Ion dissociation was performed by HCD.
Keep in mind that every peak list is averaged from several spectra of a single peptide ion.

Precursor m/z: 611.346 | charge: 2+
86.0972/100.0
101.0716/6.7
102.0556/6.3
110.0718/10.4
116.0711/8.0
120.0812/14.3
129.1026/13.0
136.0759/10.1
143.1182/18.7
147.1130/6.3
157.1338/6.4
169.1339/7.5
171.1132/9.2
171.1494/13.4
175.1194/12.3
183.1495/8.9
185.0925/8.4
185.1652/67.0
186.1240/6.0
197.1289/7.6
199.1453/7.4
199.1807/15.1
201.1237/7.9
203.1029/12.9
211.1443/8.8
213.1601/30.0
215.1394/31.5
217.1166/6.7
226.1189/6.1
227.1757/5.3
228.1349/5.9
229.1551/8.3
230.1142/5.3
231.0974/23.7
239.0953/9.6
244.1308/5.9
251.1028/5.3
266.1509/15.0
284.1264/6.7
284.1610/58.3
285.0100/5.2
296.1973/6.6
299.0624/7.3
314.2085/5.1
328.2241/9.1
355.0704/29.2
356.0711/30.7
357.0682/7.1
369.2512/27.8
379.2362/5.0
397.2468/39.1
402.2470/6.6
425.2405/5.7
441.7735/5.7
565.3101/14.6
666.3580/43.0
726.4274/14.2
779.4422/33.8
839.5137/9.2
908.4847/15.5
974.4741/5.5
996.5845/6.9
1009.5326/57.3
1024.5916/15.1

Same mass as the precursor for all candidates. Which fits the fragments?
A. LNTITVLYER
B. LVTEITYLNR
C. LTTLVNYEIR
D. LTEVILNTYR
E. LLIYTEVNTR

LVTEITYLNR, listed as B. b and y ions matched: 2 for A, 9 for B, 2 for C, 4 for D and 2 for E.

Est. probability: 0.99
Peak labels:
ion	m/z
y1	175.1194
y3	402.2470
y4	565.3101
y5	666.3580
y6	779.4422
y7	908.4847
y8	1009.5326
b2	213.1601
b3	314.2085
b3-H2O	296.1973
b4-H2O	425.2405
a2	185.1652
imm(L/I)	86.0972
imm(E)	102.0556
imm(Y)	136.0759